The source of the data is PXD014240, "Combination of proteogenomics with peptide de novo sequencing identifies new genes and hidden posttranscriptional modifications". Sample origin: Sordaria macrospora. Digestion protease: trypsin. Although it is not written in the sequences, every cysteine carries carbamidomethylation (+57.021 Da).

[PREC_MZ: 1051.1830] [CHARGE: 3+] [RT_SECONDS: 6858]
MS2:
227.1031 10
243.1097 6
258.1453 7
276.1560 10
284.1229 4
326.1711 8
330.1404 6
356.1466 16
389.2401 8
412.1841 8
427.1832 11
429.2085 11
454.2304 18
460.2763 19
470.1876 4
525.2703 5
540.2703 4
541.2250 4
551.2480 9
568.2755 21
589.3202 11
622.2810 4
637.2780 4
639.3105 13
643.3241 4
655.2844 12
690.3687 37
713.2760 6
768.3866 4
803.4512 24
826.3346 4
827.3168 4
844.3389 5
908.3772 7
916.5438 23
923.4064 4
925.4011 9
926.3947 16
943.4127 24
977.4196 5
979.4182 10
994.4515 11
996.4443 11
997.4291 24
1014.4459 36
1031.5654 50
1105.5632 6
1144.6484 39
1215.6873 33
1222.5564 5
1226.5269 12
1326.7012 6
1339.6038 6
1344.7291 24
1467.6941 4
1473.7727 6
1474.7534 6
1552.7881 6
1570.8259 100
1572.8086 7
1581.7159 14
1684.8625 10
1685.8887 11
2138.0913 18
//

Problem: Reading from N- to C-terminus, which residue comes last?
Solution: The residue is lysine (K).

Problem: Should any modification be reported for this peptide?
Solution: No.

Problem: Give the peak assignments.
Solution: 227.10 internal PE, 243.11 internal QN, 258.15 y2-H2O, 276.16 y2, 284.12 internal APD, 326.17 internal PDI, 330.14 b4, 356.15 internal PEE, 389.24 y3, 412.18 b5-NH3, 427.18 internal PEEA, 429.21 b5, 454.23 internal PDIQ, 460.28 y4, 470.19 internal NPEE, 540.27 internal PEEAL, 568.28 internal PDIQN, 589.32 y5, 690.37 y6, 713.28 b8-NH3, 803.45 y7, 826.33 b10-H2O, 827.32 b10-NH3, 844.34 b10, 916.54 y8, 925.40 b11-H2O, 926.39 b11-NH3, 943.41 b11, 996.44 b12-H2O, 997.43 b12-NH3, 1014.45 b12, 1031.57 y9, 1144.65 y10, 1215.69 y11, 1226.53 b14, 1339.60 b15, 1344.73 y12, 1473.77 y13, 1570.83 y14, 1581.72 b17, 1684.86 y15, 2138.09 y19

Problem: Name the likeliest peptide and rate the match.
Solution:
* SAGNVGDEGGVAPDIQNPEEALDLITEAIEK - 99%